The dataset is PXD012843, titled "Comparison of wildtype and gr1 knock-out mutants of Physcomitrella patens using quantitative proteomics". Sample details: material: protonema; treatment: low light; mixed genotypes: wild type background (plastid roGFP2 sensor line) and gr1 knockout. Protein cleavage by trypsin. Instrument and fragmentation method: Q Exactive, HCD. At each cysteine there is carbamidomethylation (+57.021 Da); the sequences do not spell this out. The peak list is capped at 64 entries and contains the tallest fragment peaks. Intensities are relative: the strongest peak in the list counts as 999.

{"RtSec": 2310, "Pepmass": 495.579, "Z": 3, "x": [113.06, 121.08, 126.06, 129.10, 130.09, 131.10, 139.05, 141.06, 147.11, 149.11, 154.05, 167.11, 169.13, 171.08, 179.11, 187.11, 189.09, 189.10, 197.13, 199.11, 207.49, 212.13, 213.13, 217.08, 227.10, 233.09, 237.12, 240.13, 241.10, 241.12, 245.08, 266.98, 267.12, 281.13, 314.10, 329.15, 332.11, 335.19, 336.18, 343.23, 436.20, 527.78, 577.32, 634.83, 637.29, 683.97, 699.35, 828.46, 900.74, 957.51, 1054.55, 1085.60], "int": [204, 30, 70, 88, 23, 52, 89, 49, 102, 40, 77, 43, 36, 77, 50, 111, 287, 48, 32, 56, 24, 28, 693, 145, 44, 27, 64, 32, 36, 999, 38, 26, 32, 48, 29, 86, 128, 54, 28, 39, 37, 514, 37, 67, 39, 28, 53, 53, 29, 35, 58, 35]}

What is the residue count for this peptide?
13 amino acid residues.

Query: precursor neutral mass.
1483.715 Da = 3 × (m/z − 1.00728).

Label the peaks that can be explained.
* 129.10 = y1-H2O
* 130.09 = y1-NH3
* 147.11 = y1
* 189.09 = a2
* 217.08 = b2
* 314.10 = b3-H2O
* 332.11 = b3
* 343.23 = y3
* 527.78 = y9++
* 577.32 = y10++
* 634.83 = y11++
* 699.35 = y12++
* 828.46 = y7
* 957.51 = y8
* 1054.55 = y9

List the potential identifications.
SEDVPEKNNEPVK
Confidence: 99%

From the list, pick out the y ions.
y1, y3, y7, y8, y9, y10, y11 and y12.

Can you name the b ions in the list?
b2 and b3.